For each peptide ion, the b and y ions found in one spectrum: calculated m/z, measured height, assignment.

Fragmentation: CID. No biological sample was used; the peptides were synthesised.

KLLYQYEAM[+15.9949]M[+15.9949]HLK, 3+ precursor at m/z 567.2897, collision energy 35
786.383/100 = y12²⁺
729.841/80 = y11²⁺
762.364/40 = y6
777.378/31 = b12²⁺
673.299/29 = y10²⁺
720.836/22 = b11²⁺
646.392/18 = b5
381.685/16 = y6²⁺
691.327/14 = y5
891.406/14 = y7
809.456/13 = b6
518.334/13 = b4
544.291/12 = y4
938.498/11 = b7
527.738/8 = y8²⁺
405.231/8 = b6²⁺
1054.470/8 = y8
355.270/7 = b3
260.197/7 = y2
591.768/6 = y9²⁺
469.753/5 = b7²⁺
446.207/5 = y7²⁺
397.256/5 = y3
242.186/4 = b2
505.271/3 = b8²⁺
1009.535/2 = b8
346.167/2 = y5²⁺
323.700/2 = b5²⁺
578.789/1 = b9²⁺
199.132/1 = y3²⁺
1182.528/1 = y9
1303.606/1 = b10
652.307/1 = b10²⁺
259.670/1 = b4²⁺
1156.571/1 = b9
1345.592/1 = y10
178.139/1 = b3²⁺

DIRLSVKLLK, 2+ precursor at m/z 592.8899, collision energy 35
535.376/100 = y9²⁺
463.295/12 = b8²⁺
1038.667/11 = b9
812.499/10 = b7
519.837/9 = b9²⁺
925.583/8 = b8
684.404/8 = b6
385.219/4 = b3
478.834/4 = y8²⁺
260.197/4 = y2
373.281/3 = y3
498.303/2 = b4
501.376/2 = y4
687.476/2 = y6
800.560/2 = y7
229.118/1 = b2
956.661/1 = y8
600.444/1 = y5
344.242/1 = y6²⁺
293.171/1 = b5²⁺
1069.746/1 = y9

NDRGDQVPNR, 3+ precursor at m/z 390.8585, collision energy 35
386.178/100 = b3
386.215/100 = y3
175.119/41 = y1
193.593/35 = b3²⁺
193.611/35 = y3²⁺
343.646/27 = b6²⁺
686.285/26 = b6
485.283/15 = y4
785.354/11 = b7
785.390/11 = y7
279.617/8 = b5²⁺
289.162/6 = y2
471.249/5 = y8²⁺
528.763/5 = y9²⁺
558.227/5 = b5
243.145/4 = y4²⁺
307.174/3 = y5²⁺
230.077/3 = b2
443.200/2 = b4
498.728/2 = b9²⁺
364.688/2 = y6²⁺
613.342/1 = y5
145.085/1 = y2²⁺
941.491/1 = y8

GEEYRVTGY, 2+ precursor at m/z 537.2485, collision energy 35
835.394/100 = b7
239.103/58 = y2
734.347/49 = b6
887.426/43 = y7
758.383/37 = y6
892.416/32 = b8
340.150/25 = y3
182.081/23 = y1
635.278/20 = b5
444.217/20 = y7²⁺
595.320/16 = y5
187.071/15 = b2
439.219/14 = y4
316.114/9 = b3
446.712/7 = b8²⁺
479.177/6 = b4
418.201/3 = b7²⁺
508.738/1 = y8²⁺
298.164/1 = y5²⁺
367.677/1 = b6²⁺

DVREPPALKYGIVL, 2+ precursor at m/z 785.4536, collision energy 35
727.940/100 = y13²⁺
878.473/61 = b8
1006.568/24 = b9
719.906/24 = b13²⁺
500.246/22 = b4
765.389/20 = b7
670.372/12 = b12²⁺
1070.661/12 = y10
585.319/11 = b10²⁺
613.830/7 = b11²⁺
692.434/6 = y6
597.299/6 = b5
371.204/6 = b3
1169.631/4 = b10
564.339/3 = y5
678.406/2 = y12²⁺
694.352/2 = b6
503.788/2 = b9²⁺
1199.703/1 = y11
805.518/1 = y7
1339.737/1 = b12
1226.653/1 = b11
973.608/1 = y9
439.740/1 = b8²⁺
600.355/1 = y11²⁺
383.198/1 = b7²⁺
231.170/1 = y2
535.834/1 = y10²⁺
876.555/1 = y8
344.254/1 = y3
401.276/1 = y4
1355.805/1 = y12
403.263/1 = y7²⁺
487.308/1 = y9²⁺
1438.805/1 = b13

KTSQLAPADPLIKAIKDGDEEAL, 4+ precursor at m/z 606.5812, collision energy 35
897.978/100 = y17²⁺
764.741/39 = b22³⁺
765.741/35 = y22³⁺
598.988/26 = y17³⁺
315.184/19 = b6²⁺
558.325/17 = b5
629.362/13 = b6
741.062/11 = b21³⁺
774.461/6 = b15²⁺
559.342/5 = b16³⁺
756.419/5 = y14²⁺
445.241/5 = b4
504.615/5 = y14³⁺
279.666/3 = b5²⁺
594.809/3 = y11²⁺
597.684/2 = b17³⁺
933.496/2 = y18²⁺
849.451/1 = y16²⁺
456.743/1 = b9²⁺
912.479/1 = b9
797.452/1 = b8
813.933/1 = y15²⁺
717.919/1 = b14²⁺
561.811/1 = b11²⁺
748.300/1 = y7
622.667/1 = y18³⁺
618.353/1 = b12²⁺
495.243/1 = y9²⁺
566.637/1 = y16³⁺
726.414/1 = b7
576.251/1 = y5
363.711/1 = b7²⁺
472.264/1 = y13³⁺
203.139/1 = y2
682.401/1 = b13²⁺
396.875/1 = y11³⁺
455.270/1 = b13³⁺
838.509/1 = b16²⁺
461.224/1 = y4
633.273/1 = y6
924.533/1 = b18²⁺
399.229/1 = b8²⁺
223.124/1 = b4²⁺
660.361/1 = y19³⁺
651.351/1 = y12²⁺
317.182/1 = b3
655.033/1 = b19³⁺
1122.615/1 = b11
990.038/1 = y19²⁺
876.395/1 = y8
1235.699/1 = b12
1009.531/1 = b10
989.479/1 = y9
1060.516/1 = y10
438.701/1 = y8²⁺
332.182/1 = y3
230.150/1 = b2
1046.568/1 = b20²⁺
896.022/1 = b17²⁺
1097.584/1 = y21²⁺
1511.832/1 = y14
1188.611/1 = y11

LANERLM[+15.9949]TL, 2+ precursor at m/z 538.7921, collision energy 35
473.245/100 = b8²⁺
844.435/95 = b7
892.456/60 = y7
233.150/51 = y2
697.399/32 = b6
446.731/22 = y7²⁺
584.315/20 = b5
482.250/19 = y8²⁺
185.128/16 = b2
380.185/15 = y3
649.370/15 = y5
493.269/13 = y4
422.721/12 = b7²⁺
778.413/10 = y6
945.482/10 = b8
428.214/9 = b4
963.493/9 = y8
299.171/4 = b3
389.710/1 = y6²⁺
292.661/1 = b5²⁺
325.189/1 = y5²⁺

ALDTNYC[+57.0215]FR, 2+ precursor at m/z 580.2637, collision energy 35
975.399/100 = y7
645.281/58 = y4
482.218/56 = y3
860.372/39 = y6
759.324/35 = y5
488.203/21 = y7²⁺
515.246/19 = b5
322.187/19 = y2
678.309/18 = b6
401.203/15 = b4
300.155/15 = b3
185.128/14 = b2
985.408/8 = b8
544.745/7 = y8²⁺
838.340/7 = b7
175.119/4 = y1
323.144/2 = y4²⁺
430.690/2 = y6²⁺
380.166/1 = y5²⁺

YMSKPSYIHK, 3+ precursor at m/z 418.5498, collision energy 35
480.269/100 = y8²⁺
545.789/32 = y9²⁺
295.111/24 = b2
744.404/15 = y6
554.268/9 = b9²⁺
397.256/6 = y3
372.706/4 = y6²⁺
147.113/3 = y1
560.319/2 = y4
436.753/1 = y7²⁺
199.132/1 = y3²⁺
510.238/1 = b4
970.470/1 = b8
647.351/1 = y5
284.172/1 = y2
485.739/1 = b8²⁺
304.149/1 = b5²⁺
694.323/1 = b6
280.663/1 = y4²⁺
607.291/1 = b5
429.197/1 = b7²⁺
857.386/1 = b7
255.623/1 = b4²⁺
324.179/1 = y5²⁺